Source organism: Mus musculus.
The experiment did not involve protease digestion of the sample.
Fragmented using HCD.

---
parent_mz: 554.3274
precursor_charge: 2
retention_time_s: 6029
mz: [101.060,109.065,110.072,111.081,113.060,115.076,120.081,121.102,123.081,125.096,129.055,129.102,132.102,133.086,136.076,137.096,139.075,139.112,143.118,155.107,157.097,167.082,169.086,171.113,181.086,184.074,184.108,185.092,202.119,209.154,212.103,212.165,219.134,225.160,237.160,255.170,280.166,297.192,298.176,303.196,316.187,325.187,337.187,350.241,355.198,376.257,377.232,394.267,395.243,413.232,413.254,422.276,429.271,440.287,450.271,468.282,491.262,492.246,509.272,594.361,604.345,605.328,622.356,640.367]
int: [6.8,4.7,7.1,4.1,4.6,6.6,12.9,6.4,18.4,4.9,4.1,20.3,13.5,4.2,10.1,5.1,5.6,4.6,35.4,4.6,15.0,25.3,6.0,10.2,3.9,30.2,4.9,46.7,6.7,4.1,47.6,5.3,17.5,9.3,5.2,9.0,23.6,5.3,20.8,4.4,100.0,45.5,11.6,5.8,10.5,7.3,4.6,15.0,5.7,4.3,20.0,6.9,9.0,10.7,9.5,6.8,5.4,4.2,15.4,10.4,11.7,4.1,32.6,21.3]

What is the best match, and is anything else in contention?
GLPSLPNLPSL 0.99

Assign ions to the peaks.
y1 132.102 | a2 143.118 | b2 171.113 | y2 219.134 | y3-H2O 298.176 | y3 316.187 | int. LPN 325.187 | b4-H2O 337.187 | b4 355.198 | y4 429.271 | a5 440.287 | b5-H2O 450.271 | b5 468.282 | int. PSLPN 509.272 | y6-H2O 622.356 | y6 640.367

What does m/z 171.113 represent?
The annotation at m/z 171.113 is b2, which stands for the first 2 residues (GL), charge 1+.

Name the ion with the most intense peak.
The peak at m/z 316.187 comes from y3, that is, the last 3 residues (PSL), charge 1+.